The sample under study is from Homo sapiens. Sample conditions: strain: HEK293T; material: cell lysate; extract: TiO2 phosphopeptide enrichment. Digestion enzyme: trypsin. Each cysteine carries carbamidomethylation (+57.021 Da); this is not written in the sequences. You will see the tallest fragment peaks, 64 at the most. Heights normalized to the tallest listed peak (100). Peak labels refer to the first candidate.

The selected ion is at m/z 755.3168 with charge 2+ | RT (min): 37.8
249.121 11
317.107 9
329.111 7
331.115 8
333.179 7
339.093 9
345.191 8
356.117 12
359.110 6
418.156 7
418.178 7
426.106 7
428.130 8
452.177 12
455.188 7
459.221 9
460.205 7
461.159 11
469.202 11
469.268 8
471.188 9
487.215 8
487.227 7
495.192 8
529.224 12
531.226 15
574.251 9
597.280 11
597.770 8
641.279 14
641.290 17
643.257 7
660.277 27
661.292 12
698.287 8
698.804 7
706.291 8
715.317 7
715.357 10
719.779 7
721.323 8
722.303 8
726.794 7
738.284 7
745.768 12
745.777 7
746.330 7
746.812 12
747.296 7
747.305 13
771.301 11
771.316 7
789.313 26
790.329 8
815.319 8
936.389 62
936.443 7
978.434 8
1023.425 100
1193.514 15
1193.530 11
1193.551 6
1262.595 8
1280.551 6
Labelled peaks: 641.290: y5+ | 936.389: y7+ +S(+79.97)K | 1023.425: y8+ +S | 1193.514: y10+ +LG | 698.287: y12++ +SD | 317.107: b3+ +NSD | 487.215: b5+ +LG | 574.251: b6+ +S | 469.202: b5-H2O+ | 643.257: b7-H3PO4+ | 459.221: a5+ | 746.812: parent-NH3++
Call: NSDLGSS(+79.97)KS(+79.97)VEVK, probability 70%; or NSDLGS(+79.97)SKS(+79.97)VEVK, probability 25%
The doubt is over which residue is modified.
Source protein: Chromodomain-helicase-DNA-binding protein 9 (CHD9, Q3L8U1); Position in protein: 2831-2843; Taxon: Homo sapiens